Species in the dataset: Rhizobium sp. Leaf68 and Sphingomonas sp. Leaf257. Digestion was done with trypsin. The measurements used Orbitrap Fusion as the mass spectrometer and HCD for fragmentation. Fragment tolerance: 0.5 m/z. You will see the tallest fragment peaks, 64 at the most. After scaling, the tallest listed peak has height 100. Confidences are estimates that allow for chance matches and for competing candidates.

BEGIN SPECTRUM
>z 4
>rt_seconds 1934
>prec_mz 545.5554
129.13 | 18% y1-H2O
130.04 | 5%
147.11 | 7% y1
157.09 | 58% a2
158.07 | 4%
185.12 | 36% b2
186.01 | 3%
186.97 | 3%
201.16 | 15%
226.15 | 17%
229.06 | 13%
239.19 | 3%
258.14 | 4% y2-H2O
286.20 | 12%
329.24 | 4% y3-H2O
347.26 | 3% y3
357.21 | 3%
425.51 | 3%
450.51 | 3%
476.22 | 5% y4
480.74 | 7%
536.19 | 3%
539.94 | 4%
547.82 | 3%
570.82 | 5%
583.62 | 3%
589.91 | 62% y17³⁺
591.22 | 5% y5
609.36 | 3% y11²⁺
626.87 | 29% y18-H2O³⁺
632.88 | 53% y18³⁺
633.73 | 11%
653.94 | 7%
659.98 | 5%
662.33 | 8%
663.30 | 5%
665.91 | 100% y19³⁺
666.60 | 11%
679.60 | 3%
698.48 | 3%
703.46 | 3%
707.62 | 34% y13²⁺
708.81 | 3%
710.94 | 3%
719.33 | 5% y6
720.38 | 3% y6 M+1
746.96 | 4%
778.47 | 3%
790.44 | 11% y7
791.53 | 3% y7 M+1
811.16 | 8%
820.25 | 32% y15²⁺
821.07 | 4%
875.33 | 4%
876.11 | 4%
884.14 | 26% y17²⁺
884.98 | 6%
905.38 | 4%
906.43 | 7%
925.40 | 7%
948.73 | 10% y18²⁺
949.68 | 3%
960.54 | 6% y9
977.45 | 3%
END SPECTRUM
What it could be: {"ALVEGAPKPVKEGIAKDEAEK": "99%"}
Mods: none
Theoretical neutral mass: 2178.1896 Da
Backbone bonds with an ion: 13 of 20
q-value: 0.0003
From protein: Large ribosomal subunit protein bL12 (rplL, A0A147J0E5)
Neutral mass: 2178.192 Da
Stretches of unproven order: A1-L2, G5-A6, P7-K8, P9-V10, K11-E12, G13-I14, A19-E20